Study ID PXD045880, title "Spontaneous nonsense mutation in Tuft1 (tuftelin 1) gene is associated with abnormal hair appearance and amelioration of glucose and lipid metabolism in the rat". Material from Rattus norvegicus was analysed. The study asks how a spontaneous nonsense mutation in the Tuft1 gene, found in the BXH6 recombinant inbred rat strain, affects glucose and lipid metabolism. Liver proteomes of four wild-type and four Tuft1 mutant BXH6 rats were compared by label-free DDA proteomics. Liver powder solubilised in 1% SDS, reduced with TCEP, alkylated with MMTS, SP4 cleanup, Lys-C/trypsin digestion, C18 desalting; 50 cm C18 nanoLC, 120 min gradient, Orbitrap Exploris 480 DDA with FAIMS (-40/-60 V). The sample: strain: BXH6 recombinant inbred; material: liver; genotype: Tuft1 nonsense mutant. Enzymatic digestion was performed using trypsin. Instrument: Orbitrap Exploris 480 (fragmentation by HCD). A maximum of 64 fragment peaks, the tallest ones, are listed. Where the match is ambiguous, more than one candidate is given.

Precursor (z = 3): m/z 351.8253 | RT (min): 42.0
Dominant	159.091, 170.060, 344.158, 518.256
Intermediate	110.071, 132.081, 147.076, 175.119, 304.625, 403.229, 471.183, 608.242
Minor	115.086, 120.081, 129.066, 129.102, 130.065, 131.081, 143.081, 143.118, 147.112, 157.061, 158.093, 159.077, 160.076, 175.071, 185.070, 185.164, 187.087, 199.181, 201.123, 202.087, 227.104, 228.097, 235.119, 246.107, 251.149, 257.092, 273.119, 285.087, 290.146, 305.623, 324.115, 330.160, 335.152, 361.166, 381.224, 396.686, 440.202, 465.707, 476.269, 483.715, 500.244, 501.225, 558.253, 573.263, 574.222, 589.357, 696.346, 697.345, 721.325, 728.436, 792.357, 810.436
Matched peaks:
175.119 → y1
324.115 → y2
471.183 → y3
608.242 → y4
304.625 → y4++
721.325 → y5
361.166 → y5++
792.357 → y6
396.686 → y6++
440.202 → y7++
483.715 → y8++
175.071 → b2
158.093 → y1-NH3
157.061 → b2-H2O
147.076 → a2
228.097 → internal-SSA-H2O
246.107 → internal-SSA
110.071 → immonium H
120.081 → immonium F
Candidates, best first:
* SSSALHFC[Methylthio]R (prob. 99%)
Modifications: methylthio (MMTS) blocking on C8; Formula: C43H68N14O13S2; Theoretical neutral mass: 1052.4532 Da; Backbone bonds with an ion: 8 of 8; Observed mass: 1052.454 Da; Order taken from the database: none